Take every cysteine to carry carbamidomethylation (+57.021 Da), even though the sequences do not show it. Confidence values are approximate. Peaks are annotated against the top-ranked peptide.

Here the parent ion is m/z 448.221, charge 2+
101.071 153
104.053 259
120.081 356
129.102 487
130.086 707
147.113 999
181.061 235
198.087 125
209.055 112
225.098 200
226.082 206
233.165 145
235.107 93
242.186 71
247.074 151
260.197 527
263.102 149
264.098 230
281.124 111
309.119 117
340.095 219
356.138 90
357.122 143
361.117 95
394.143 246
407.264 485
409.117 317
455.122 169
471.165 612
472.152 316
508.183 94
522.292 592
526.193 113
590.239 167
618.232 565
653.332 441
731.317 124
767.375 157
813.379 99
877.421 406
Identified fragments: [(147.113, "y1"), (260.197, "y2"), (407.264, "y3"), (522.292, "y4"), (653.332, "y5"), (767.375, "y6"), (129.102, "y1-H2O"), (130.086, "y1-NH3"), (242.186, "y2-H2O"), (225.098, "b2-H2O"), (226.082, "b2-NH3"), (356.138, "b3-H2O"), (357.122, "b3-NH3"), (471.165, "b4-H2O"), (472.152, "b4-NH3"), (618.232, "b5-H2O"), (731.317, "b6-H2O"), (101.071, "a1"), (235.107, "internal-DF-CO"), (247.074, "internal-MD"), (263.102, "internal-DF"), (361.117, "internal-NMD"), (394.143, "internal-MDF"), (508.183, "internal-NMDF"), (104.053, "imm. M"), (120.081, "imm. F")]
Peptide call: QNMDFLK
Estimated confidence: secure
Other candidates: none
Elemental formula: C39H62N10O12S
Monoisotopic mass: 894.4269 Da
Share of listed intensity explained: 76%
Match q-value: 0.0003

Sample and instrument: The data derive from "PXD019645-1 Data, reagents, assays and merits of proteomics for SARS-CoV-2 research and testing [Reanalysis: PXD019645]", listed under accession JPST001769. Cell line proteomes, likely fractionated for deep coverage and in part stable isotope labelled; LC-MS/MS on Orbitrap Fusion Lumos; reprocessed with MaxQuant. Enzymatic digestion was performed using trypsin. The data come from Orbitrap Fusion Lumos.